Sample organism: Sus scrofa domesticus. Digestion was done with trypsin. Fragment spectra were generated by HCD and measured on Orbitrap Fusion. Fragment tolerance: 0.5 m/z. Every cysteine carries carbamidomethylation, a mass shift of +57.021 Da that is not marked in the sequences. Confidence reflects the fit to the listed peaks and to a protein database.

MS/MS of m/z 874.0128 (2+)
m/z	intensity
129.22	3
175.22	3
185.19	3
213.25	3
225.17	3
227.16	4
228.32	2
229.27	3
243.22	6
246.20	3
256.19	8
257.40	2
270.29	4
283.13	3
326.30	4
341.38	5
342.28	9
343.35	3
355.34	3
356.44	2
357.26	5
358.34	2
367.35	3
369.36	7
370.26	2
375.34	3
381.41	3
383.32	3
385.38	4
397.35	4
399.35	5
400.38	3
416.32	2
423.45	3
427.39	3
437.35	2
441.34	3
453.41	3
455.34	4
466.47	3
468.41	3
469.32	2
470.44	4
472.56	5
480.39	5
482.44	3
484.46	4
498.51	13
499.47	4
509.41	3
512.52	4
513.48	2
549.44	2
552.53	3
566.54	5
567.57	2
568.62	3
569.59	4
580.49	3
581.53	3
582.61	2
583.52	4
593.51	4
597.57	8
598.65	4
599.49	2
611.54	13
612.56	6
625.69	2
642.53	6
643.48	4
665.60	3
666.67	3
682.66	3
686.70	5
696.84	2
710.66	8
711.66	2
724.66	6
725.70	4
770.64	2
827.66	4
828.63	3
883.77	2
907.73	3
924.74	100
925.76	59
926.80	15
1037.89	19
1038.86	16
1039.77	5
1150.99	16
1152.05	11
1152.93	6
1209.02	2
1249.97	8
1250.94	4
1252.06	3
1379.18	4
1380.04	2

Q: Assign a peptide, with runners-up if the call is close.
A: VGVLEVLLPGQPEAVAR
Estimated confidence: confident, 99%

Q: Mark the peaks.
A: 129.22 = a2, 175.22 = y1, 256.19 = b3, 341.38 = a4, 369.36 = b4, 370.26 = b4 13C, 416.32 = y4, 470.44 = a5, 480.39 = b5-H2O, 498.51 = b5, 499.47 = b5 13C, 569.59 = a6, 597.57 = b6, 598.65 = b6 13C, 642.53 = y6, 682.66 = a7, 710.66 = b7, 711.66 = b7 13C, 770.64 = y7, 827.66 = y8, 828.63 = y8 13C, 924.74 = y9, 925.76 = y9 13C, 1037.89 = y10, 1038.86 = y10 13C, 1150.99 = y11, 1152.05 = y11 13C, 1249.97 = y12, 1250.94 = y12 13C

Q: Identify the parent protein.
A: Glutathione synthetase (A0A4X1T8D9), residues 314 to 330; the same sequence is also encoded elsewhere (other genes: 4).

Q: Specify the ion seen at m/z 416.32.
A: m/z 416.32 is y4: the last 4 residues (AVAR), charge 1+.